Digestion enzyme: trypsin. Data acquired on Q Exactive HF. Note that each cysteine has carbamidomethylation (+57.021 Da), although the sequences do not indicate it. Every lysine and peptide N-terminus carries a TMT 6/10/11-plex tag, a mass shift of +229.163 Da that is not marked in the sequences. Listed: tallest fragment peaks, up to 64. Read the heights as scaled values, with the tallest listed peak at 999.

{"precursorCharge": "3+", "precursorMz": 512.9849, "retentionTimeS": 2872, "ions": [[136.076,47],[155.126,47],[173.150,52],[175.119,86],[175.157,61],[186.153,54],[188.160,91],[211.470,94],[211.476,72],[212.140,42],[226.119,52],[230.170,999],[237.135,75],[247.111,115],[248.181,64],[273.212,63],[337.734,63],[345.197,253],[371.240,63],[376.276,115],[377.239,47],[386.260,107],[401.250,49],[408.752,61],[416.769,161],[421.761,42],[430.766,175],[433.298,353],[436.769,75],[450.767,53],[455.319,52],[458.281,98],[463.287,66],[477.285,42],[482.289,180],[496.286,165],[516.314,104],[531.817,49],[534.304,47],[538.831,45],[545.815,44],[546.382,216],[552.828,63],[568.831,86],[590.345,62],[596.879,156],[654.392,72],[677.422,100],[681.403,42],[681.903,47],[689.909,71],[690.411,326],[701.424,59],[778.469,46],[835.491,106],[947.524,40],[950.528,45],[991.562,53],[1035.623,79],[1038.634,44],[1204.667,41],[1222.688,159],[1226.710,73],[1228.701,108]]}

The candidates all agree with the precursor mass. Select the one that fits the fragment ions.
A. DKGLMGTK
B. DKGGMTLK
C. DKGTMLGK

C. b and y ions matched in the spectrum: 5 for A, 7 for B and 12 for C.

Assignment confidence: very high, 99%
Peak labels:
m/z 230.170: cleaved tag
m/z 433.298: y2
m/z 345.197: b1
m/z 546.382: y3
m/z 430.766: b4 2+
m/z 496.286: b5 2+
m/z 596.879: y7 2+
m/z 376.276: y1
m/z 835.491: y6
m/z 677.422: y4
m/z 371.240: b3-H2O 2+
m/z 552.828: b6 2+
m/z 991.562: b5
m/z 778.469: y5
m/z 421.761: b4-H2O 2+